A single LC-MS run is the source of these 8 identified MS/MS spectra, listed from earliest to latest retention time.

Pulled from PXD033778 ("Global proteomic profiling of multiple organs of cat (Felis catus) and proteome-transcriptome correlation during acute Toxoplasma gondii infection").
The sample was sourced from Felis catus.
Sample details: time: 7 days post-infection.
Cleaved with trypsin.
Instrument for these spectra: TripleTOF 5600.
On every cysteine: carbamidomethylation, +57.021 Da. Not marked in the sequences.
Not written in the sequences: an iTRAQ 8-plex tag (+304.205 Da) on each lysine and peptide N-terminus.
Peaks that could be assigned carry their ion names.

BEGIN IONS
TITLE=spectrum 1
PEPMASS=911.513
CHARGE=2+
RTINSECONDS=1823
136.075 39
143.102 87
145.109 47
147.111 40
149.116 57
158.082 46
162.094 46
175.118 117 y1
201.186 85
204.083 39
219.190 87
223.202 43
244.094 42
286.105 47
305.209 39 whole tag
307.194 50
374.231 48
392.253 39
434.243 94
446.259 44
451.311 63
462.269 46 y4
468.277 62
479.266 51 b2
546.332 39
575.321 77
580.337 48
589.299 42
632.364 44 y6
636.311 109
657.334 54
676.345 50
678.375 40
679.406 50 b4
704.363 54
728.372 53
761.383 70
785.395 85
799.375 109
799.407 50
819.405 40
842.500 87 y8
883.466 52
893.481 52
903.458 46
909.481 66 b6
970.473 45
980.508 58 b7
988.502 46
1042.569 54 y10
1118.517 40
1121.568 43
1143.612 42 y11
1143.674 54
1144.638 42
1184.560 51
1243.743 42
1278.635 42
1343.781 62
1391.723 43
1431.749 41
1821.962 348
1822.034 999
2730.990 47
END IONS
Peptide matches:
1. SSTVTEAPIAVVTSR [0.90]

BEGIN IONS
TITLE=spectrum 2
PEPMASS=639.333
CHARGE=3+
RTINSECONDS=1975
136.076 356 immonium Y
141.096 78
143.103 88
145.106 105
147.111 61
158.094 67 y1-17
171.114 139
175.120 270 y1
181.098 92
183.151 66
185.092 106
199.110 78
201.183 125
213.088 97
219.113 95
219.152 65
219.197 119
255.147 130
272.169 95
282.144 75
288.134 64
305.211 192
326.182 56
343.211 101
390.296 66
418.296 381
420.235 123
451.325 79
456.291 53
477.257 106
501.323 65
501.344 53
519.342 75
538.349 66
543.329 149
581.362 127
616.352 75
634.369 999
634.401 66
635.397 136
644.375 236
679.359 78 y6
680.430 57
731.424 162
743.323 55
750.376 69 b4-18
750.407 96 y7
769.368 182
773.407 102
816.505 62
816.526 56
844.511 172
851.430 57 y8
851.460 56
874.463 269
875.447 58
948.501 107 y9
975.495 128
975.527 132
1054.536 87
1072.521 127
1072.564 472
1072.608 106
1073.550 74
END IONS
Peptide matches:
1. NGYELSPTAAANFTR [0.90]

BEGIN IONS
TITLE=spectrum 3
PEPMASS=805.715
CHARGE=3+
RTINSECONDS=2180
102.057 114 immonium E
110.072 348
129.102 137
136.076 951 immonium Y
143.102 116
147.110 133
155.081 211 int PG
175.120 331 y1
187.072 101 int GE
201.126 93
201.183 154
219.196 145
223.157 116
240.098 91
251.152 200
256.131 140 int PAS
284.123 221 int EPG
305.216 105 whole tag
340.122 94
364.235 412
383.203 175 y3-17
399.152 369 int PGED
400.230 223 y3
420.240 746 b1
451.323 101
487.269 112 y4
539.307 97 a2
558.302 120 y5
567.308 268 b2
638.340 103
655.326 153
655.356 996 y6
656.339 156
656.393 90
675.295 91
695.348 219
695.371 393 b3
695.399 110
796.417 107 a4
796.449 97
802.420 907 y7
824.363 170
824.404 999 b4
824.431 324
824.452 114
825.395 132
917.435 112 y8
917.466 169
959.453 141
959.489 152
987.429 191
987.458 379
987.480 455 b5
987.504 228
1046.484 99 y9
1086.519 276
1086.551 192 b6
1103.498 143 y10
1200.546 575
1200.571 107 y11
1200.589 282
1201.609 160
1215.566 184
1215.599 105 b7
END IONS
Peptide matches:
1. DFQEYVEPGEDFPASPQR [0.99]

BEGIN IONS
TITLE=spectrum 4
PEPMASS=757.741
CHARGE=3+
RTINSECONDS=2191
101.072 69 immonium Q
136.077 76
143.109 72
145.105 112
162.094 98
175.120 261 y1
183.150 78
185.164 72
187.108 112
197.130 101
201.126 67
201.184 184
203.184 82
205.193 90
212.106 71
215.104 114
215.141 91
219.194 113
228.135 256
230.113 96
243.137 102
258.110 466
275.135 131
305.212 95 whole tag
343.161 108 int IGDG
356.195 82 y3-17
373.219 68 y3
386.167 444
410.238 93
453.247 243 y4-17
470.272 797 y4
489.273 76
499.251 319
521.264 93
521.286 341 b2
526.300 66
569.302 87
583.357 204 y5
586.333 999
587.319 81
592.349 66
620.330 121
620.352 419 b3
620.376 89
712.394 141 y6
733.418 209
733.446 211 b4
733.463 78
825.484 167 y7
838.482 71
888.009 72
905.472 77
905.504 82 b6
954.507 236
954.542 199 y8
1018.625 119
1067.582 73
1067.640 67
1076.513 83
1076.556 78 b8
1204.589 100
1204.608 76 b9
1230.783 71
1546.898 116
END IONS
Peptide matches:
1. SEVIGDGNQIEIEIPPTR [0.99]

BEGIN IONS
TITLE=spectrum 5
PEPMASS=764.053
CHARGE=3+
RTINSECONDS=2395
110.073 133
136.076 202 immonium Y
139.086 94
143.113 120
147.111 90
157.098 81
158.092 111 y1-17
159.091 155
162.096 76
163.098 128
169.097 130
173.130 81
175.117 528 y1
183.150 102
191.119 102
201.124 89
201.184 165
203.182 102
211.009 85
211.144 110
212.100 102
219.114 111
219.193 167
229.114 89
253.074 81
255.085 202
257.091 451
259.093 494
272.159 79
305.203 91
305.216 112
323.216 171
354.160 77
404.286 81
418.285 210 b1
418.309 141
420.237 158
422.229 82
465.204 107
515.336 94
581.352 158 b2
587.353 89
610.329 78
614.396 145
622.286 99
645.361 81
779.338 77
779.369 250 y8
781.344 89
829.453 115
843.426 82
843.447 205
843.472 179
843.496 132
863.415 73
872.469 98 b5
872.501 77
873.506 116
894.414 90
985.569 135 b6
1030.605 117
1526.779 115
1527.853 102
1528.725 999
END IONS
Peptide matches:
1. IYSFGLGGNGQLGTGSTSNR [0.90]

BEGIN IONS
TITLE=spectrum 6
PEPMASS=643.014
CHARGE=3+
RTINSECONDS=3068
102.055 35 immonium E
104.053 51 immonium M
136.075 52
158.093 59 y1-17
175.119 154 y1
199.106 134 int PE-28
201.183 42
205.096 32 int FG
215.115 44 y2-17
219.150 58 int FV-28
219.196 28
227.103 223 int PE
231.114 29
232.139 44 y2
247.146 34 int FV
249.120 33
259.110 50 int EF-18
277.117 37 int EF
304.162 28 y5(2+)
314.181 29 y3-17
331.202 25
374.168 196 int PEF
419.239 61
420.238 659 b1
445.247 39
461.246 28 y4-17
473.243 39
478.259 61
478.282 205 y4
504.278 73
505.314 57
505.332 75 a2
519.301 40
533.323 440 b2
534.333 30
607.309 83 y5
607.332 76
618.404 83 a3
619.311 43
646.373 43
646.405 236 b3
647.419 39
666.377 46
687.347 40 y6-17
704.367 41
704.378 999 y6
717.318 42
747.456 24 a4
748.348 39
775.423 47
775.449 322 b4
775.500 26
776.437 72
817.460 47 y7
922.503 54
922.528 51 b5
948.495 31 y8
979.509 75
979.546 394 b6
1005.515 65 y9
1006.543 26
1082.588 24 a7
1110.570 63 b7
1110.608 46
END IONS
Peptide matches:
1. DLIEFGMIPEFVGR [0.99]

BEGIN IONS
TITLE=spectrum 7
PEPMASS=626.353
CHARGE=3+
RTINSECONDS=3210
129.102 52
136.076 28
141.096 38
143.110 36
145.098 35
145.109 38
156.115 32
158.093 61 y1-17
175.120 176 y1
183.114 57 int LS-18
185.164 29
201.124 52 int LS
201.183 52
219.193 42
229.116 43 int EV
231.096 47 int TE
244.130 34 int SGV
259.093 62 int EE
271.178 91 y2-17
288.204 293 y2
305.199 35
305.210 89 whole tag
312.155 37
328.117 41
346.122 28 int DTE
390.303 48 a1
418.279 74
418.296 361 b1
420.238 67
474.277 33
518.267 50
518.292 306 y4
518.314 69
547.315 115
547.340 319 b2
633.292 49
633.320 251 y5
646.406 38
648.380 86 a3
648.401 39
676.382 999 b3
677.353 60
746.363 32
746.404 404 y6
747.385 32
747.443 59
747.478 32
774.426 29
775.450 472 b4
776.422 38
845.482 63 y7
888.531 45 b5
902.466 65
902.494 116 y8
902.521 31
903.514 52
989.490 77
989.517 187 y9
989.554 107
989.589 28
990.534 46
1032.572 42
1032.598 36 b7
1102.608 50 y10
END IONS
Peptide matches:
1. IEEVLSGVLDTELR [0.99]

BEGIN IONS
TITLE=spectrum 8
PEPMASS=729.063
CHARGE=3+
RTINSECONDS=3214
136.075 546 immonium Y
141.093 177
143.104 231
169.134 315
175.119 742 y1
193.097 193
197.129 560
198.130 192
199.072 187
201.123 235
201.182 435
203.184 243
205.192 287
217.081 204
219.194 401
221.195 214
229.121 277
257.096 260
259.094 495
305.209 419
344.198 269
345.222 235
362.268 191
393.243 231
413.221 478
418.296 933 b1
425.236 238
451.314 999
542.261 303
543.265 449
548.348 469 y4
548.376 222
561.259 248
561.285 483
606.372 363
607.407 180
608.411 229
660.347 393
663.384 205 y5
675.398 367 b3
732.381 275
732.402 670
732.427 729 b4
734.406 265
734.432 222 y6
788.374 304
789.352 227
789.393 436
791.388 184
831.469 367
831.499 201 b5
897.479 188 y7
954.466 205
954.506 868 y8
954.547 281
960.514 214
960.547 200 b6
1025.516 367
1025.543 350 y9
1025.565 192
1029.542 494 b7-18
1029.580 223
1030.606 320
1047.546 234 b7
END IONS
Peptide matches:
1. IQEGVESLAGYADIFLR [0.99]